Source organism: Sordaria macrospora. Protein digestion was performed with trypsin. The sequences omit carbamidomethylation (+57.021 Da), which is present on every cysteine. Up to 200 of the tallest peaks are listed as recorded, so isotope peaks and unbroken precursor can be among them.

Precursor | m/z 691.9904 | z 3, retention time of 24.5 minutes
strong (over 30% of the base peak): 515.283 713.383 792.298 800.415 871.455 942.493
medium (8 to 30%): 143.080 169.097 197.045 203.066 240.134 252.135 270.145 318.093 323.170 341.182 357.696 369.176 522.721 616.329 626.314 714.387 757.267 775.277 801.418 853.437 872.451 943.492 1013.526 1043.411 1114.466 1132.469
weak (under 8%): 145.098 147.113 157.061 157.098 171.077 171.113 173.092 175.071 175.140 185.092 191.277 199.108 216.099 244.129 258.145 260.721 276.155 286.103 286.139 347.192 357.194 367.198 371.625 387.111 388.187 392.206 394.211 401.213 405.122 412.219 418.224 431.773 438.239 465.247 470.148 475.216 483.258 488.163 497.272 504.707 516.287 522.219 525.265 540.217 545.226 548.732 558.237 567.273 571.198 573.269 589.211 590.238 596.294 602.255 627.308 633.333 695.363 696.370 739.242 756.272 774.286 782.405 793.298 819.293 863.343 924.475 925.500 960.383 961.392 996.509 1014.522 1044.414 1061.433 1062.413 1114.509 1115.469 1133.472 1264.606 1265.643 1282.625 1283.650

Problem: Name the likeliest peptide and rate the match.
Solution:
1. SDDSTTNAPATAAASPTPAAEK - 99%

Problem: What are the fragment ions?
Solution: 143.080 is int. AA, 145.098 is int. AT-CO, 147.113 is y1, 157.098 is int. SP-CO, 169.097 is int. AP, 171.113 is int. PT-CO, 173.092 is int. AT, 175.071 is a2, 185.092 is int. SP, 199.108 is int. PT, 203.066 is b2, 216.099 is int. TN, 240.134 is int. APA, 244.129 is int. ATA, 252.135 is int. PAT-H2O, 258.145 is y5 2+, 270.145 is int. PAT, 276.155 is y2, 286.139 is int. SPT, 318.093 is b3, 341.182 is int. APAT, 347.192 is y3, 357.194 is y7 2+, 367.198 is int. PTPA, 369.176 is int. PAAE, 387.111 is b4-H2O, 405.122 is b4, 412.219 is int. PATAA, 418.224 is y4, 483.258 is int. PATAAA, 488.163 is b5-H2O, 497.272 is y5-H2O, 515.283 is y5, 516.287 is y5 iso1, 567.273 is int. PTPAAE, 589.211 is b6-H2O, 616.329 is y6, 695.363 is y7-H2O, 696.370 is y7-H2O iso1, 713.383 is y7, 714.387 is y7 iso1, 774.286 is b8-H2O, 775.277 is b8-NH3, 782.405 is y8-H2O, 792.298 is b8, 793.298 is b8 iso1, 800.415 is y8, 801.418 is y8 iso1, 853.437 is y9-H2O, 871.455 is y9, 872.451 is y9 iso1, 924.475 is y10-H2O, 942.493 is y10, 943.492 is y10 iso1, 960.383 is b10, 961.392 is b10 iso1, 996.509 is y11-NH3, 1013.526 is y11, 1014.522 is y11 iso1, 1061.433 is b11, 1114.466 is b12-H2O, 1115.469 is b12-H2O iso1, 1132.469 is b12, 1133.472 is b12 iso1, 1265.643 is y14-NH3

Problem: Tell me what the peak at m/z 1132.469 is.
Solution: Peak at m/z 1132.469, assigned b12: the first 12 residues (SDDSTTNAPATA), charge 1+.

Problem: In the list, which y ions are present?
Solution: y1, y2, y3, y4, y5, y6, y7, y8, y9, y10 and y11.

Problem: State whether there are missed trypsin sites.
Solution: No missed sites.

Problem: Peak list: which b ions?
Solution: b2, b3, b4, b8, b10, b11 and b12.